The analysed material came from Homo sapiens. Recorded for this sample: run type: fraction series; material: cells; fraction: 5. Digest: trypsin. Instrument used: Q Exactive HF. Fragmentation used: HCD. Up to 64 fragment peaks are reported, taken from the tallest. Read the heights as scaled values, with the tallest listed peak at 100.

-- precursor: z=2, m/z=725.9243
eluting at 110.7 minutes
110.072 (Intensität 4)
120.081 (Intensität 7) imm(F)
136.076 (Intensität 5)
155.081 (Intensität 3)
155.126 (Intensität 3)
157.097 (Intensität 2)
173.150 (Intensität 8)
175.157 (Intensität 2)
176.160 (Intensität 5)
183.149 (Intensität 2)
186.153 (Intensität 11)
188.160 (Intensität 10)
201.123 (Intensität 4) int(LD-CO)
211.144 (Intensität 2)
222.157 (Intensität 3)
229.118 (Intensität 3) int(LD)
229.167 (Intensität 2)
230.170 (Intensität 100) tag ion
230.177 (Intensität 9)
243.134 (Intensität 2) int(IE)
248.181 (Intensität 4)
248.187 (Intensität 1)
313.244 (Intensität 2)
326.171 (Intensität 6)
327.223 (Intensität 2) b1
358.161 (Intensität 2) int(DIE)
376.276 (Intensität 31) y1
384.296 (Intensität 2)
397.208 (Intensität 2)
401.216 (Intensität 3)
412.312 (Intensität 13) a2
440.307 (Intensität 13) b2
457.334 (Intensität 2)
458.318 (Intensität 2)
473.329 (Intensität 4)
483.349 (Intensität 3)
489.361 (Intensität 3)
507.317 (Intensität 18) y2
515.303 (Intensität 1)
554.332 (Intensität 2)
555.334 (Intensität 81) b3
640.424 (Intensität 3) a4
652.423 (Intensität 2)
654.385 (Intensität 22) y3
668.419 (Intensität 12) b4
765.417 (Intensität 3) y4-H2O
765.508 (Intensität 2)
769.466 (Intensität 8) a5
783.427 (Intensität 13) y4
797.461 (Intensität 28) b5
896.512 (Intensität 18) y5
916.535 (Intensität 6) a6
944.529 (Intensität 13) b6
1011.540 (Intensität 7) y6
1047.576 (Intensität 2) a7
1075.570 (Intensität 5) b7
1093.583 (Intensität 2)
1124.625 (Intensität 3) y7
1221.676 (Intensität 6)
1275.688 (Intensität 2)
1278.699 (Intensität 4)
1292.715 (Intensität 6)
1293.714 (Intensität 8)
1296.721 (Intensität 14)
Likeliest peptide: (+229.16)-PLDIEFMK(+229.16)
Est. probability: 65%
Alternative assignments: (+229.16)-PLDLEFMK(+229.16) (confidence 30%)
Precursor neutral mass: 1449.834 Da